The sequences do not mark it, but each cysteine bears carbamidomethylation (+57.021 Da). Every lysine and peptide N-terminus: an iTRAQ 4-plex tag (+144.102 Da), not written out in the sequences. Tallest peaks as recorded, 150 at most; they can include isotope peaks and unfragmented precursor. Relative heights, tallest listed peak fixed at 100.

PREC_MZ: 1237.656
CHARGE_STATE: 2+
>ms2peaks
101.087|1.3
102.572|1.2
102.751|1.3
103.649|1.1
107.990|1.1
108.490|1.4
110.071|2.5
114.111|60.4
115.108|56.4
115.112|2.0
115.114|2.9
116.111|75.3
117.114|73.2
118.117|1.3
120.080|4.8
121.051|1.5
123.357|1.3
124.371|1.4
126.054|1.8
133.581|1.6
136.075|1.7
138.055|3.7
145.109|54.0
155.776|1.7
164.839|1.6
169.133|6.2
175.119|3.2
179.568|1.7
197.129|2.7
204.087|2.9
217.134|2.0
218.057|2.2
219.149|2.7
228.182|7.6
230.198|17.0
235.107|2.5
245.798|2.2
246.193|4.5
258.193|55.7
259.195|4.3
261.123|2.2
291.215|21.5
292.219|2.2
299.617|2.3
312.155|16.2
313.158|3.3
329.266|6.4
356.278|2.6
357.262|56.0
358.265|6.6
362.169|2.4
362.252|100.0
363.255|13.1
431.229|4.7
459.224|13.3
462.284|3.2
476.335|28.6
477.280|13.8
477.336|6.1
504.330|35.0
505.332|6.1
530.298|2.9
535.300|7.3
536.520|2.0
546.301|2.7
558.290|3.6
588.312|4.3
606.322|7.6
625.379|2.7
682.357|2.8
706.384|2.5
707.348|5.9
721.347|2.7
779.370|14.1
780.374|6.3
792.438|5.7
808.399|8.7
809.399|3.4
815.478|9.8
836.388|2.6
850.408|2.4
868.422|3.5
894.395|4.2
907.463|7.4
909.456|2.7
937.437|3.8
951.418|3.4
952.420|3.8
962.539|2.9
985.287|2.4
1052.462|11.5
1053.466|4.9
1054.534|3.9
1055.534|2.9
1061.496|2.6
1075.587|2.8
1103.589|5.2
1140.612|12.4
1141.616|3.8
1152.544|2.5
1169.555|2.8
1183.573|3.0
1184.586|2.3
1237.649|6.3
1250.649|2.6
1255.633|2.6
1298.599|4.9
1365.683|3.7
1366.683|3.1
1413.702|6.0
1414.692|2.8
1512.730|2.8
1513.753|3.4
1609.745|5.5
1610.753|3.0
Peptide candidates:
* IVFPVDFVTGDKFDEN(deam)AK | confident
Molecular formula: C107[13C]9H176N23[15N]3O33
Theoretical neutral mass: 2473.3106 Da
Explained intensity: 77%
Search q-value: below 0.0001
Taxon: Mus musculus
Observed mass: 2473.297 Da
Fragment ions: reporter ion (114.111) | reporter ion (115.108) | reporter ion (115.112) | reporter ion (115.114) | reporter ion (116.111) | reporter ion (117.114) | reporter ion isotope (118.117) | immonium F (120.080) | whole tag (145.109) | internal PV-CO (169.133) | internal PV (197.129) | a1 (230.198) | b1 (258.193) | b1 isotope (259.195) | y1 (291.215) | y1 isotope (292.219) | internal PVD (312.155) | internal PVD isotope (313.158) | a2 (329.266) | b2 (357.262) | b2 isotope (358.265) | internal VDF (362.169) | y2 (362.252) | y2 isotope (363.255) | internal FPVD (459.224) | a3 (476.335) | y3 (477.280) | a3 isotope (477.336) | b3 (504.330) | b3 isotope (505.332) | internal DKF (535.300) | internal TGDK (546.301) | internal PVDFV (558.290) | y4-H2O (588.312) | y4 (606.322) | y5 (721.347) | b6 (815.478) | y6-H2O (850.408) | y6 (868.422) | b7 (962.539) | y7 (1140.612) | y7 isotope (1141.616) | y8 (1255.633) | y10 (1413.702)

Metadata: Organism of origin: Mus musculus. Experimental condition: material: sperm; itraq mix: Cmtm4 knockout and wild type. The protease here was trypsin. The peptides were measured on Q Exactive.